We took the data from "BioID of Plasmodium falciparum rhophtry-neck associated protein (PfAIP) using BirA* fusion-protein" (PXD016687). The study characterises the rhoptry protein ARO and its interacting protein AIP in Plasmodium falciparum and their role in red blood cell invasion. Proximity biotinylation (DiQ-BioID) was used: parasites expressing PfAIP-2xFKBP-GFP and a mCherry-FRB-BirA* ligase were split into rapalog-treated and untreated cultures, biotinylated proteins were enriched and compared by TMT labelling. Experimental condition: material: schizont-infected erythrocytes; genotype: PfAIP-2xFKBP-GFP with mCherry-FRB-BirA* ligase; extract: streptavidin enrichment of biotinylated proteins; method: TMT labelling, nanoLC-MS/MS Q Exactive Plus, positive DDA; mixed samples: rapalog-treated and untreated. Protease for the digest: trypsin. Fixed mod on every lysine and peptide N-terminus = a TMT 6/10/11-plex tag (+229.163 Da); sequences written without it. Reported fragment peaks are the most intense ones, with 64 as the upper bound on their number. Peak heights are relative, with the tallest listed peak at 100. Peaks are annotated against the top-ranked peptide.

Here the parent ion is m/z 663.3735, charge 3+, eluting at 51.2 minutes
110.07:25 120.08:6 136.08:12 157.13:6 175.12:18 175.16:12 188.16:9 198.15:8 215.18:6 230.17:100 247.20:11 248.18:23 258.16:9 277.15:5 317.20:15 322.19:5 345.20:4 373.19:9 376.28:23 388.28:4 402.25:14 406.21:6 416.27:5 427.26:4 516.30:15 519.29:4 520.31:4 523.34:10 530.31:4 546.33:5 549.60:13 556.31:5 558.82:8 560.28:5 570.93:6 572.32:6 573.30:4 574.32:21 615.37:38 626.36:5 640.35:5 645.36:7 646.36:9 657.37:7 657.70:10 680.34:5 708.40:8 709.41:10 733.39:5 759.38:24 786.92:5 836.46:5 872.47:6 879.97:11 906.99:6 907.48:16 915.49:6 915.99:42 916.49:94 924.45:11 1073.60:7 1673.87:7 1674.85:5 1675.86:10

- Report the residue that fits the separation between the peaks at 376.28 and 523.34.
  Peak-to-peak difference 147.06; matches phenylalanine (F), residue mass 147.07.

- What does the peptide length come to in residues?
  It contains 11 residues.

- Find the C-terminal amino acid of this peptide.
  Lysine, written K.

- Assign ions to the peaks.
  376.28: y1 +K
523.34: y2 +F
709.41: y4 +GE
872.47: y5 +Y
615.37: y6^2+ +K
786.92: y9^2+ +NND
836.46: y10^2+ +V
317.20: b1 +S
416.27: b2 +V
530.31: b3 +N
759.38: b5 +ND
558.82: b6^2+ +K
640.35: b7^2+ +Y
733.39: b9^2+ +GE
388.28: a2
657.37: precursor-H2O^3+
657.70: precursor-NH3^3+
120.08: immonium F
136.08: immonium Y
230.17: cleaved tag

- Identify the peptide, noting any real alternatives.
  1. SVNNDKYGEFK (confident)